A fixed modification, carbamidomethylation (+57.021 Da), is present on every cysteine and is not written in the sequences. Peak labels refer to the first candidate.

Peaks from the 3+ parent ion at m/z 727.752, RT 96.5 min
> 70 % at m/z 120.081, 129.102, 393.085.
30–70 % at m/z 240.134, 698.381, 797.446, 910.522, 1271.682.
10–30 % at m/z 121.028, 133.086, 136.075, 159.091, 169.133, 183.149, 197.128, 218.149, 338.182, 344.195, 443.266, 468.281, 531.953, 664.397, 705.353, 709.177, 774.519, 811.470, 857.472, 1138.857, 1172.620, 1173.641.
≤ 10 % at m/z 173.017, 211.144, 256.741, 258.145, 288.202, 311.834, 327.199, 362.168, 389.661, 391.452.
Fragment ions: 120.081 imm. F, 129.102 y1-H2O, 169.133 int. PV-CO, 183.149 int. PI-CO, 197.128 int. PV, 211.144 int. PI, 218.149 y2, 240.134 b2-H2O, 258.145 b2, 327.199 a3, 338.182 int. VTH, 344.195 int. PVF, 362.168 int. VFD, 443.266 int. PVFV, 468.281 b4, 664.397 b6, 698.381 y6, 705.353 int. PVFVFD, 797.446 y7, 811.470 b7, 857.472 y15^2, 910.522 b8, 1172.620 b10, 1271.682 b11
Peptide: KEPIPVFVFDVIVTHLEAK
Posterior probability: 99%
Modifications: none | Cleavages seen: 10 of 18 | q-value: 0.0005 | Taxon: Drosophila melanogaster | Order taken from the database: K1-E2, P3-I4, P5-V6, F9-D10, T14-E17, A18-K19

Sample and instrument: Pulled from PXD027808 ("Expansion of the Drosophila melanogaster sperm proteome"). Sample organism: Drosophila melanogaster. Conditions of this sample: strain: w1118; material: sperm from seminal vesicles; time: 7 days old; medium: cornmeal medium. The proteins underwent trypsin digestion. Instrument for these spectra: Q Exactive.